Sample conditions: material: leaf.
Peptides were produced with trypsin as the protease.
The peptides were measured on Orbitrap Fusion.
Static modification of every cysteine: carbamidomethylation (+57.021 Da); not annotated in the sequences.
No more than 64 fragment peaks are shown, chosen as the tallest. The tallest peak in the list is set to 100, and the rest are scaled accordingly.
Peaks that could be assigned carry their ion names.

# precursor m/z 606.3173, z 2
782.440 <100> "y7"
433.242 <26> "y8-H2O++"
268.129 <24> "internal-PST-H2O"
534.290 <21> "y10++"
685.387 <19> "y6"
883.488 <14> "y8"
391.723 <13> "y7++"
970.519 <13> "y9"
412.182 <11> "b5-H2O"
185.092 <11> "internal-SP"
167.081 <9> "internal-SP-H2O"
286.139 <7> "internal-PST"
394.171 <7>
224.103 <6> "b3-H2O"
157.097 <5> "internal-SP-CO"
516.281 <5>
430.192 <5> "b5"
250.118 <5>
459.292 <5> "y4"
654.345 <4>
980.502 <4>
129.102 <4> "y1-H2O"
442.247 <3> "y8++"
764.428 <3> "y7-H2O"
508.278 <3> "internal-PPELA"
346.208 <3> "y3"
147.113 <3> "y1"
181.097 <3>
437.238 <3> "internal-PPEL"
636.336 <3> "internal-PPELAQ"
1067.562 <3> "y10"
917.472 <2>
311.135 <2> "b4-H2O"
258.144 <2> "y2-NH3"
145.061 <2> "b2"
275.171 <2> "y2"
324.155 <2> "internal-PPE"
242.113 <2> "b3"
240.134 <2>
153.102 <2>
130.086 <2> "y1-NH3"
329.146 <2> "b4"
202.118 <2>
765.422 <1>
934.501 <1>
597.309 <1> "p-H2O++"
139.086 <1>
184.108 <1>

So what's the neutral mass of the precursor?
1210.620 Da, where the mass equals 2 times (m/z − 1.00728).

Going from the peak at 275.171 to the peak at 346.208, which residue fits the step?
For a gap of 71.037, the match is alanine (A), with residue mass 71.037.

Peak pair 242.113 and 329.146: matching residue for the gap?
Gap of 87.033 observed, consistent with residue mass 87.032 for serine (S).

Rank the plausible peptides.
GSPSTPPELAQK
Probability correct: 99%

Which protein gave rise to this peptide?
CP12 domain-containing protein (CFC21_057828, A0A9R0GKP2), residues 52 to 63 (not unique: other genes encoding it, 2).

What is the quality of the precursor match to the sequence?
Using the theoretical m/z of 606.3170, one obtains an error of +0.6 ppm.

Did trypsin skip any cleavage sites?
Missed cleavages: none.